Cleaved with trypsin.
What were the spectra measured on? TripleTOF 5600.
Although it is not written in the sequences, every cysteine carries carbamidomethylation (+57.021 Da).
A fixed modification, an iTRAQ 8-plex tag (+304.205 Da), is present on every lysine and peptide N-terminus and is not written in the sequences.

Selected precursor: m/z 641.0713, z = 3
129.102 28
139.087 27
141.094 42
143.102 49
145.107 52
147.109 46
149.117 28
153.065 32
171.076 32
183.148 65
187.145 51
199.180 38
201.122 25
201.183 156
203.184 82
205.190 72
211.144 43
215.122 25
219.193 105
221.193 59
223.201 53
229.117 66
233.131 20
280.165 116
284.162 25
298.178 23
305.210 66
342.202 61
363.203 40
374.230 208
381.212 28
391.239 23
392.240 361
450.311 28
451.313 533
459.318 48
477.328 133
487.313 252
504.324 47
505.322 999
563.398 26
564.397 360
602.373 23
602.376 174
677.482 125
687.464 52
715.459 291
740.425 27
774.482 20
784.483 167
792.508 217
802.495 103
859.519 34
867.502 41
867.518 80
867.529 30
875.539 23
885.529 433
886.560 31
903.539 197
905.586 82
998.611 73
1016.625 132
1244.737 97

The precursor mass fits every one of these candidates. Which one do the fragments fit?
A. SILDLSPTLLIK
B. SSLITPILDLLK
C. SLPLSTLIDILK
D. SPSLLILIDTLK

C.

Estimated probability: 0.99
Annotated peaks: 183.148 -> internal LP-CO, 201.122 -> internal LS, 211.144 -> internal LP, 229.117 -> internal ID, 305.210 -> tag ion, 342.202 -> internal LID, 392.240 -> b1, 451.313 -> y1, 477.328 -> a2, 487.313 -> b2-H2O, 505.322 -> b2, 564.397 -> y2, 602.376 -> b3, 677.482 -> y3, 687.464 -> a4, 715.459 -> b4, 784.483 -> b5-H2O, 792.508 -> y4, 802.495 -> b5, 875.539 -> a6, 885.529 -> b6-H2O, 903.539 -> b6, 905.586 -> y5, 998.611 -> b7-H2O, 1016.625 -> b7, 1244.737 -> b9